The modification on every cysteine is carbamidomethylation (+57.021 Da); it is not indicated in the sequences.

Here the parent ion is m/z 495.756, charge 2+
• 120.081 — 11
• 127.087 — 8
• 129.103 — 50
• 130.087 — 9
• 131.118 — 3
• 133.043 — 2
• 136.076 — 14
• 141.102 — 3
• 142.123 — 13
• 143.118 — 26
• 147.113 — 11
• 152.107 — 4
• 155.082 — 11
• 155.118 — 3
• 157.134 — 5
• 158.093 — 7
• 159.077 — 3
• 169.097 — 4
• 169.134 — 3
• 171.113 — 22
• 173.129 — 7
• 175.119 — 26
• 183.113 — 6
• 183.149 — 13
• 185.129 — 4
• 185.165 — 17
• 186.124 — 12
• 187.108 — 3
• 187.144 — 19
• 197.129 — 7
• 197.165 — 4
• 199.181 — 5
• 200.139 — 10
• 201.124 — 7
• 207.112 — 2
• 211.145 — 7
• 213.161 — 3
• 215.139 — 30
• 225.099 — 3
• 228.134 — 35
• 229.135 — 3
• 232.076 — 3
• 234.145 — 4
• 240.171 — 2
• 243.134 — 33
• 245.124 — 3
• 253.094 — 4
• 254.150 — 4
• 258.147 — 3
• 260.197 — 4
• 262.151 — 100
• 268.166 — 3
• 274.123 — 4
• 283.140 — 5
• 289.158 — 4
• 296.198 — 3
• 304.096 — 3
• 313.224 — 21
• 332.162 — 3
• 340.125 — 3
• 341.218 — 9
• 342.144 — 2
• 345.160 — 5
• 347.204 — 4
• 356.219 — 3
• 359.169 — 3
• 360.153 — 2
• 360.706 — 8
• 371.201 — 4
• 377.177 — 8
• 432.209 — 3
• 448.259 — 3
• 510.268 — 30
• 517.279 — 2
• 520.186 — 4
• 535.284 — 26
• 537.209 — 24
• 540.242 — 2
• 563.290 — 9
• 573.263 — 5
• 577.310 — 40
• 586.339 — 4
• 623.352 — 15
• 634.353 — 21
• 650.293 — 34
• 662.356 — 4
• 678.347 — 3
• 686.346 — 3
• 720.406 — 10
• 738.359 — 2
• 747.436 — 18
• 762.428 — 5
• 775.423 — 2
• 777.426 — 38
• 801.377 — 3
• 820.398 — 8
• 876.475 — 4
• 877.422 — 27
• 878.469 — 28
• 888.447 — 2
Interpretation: LGGIICN(deam)SR [99%]
Mods: deamidation on N7; Matched intensity: 35%; Bonds covered: 8 of 8; Precursor neutral mass: 989.497 Da; Stretches of unproven order: none
Peak annotations: 133.043 immonium C(cam), 143.118 a2, 158.093 y1-NH3, 171.113 b2, 175.119 y1, 200.139 a3, 228.134 b3, 245.124 y2-NH3, 262.151 y2, 313.224 a4, 341.218 b4, 359.169 y3-H2O, 360.153 y3-NH3, 377.177 y3, 520.186 y4-NH3, 537.209 y4, 650.293 y5, 820.398 y7, 877.422 y8

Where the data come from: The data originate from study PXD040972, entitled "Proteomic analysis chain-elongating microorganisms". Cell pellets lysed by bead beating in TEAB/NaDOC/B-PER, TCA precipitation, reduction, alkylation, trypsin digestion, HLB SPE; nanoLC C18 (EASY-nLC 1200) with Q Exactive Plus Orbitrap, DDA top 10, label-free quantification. Sample details: organism: Clostridium kluyveri-dominated enrichment culture; material: cell pellet; medium: mineral medium. The proteins were cleaved with trypsin. Fragmented by HCD.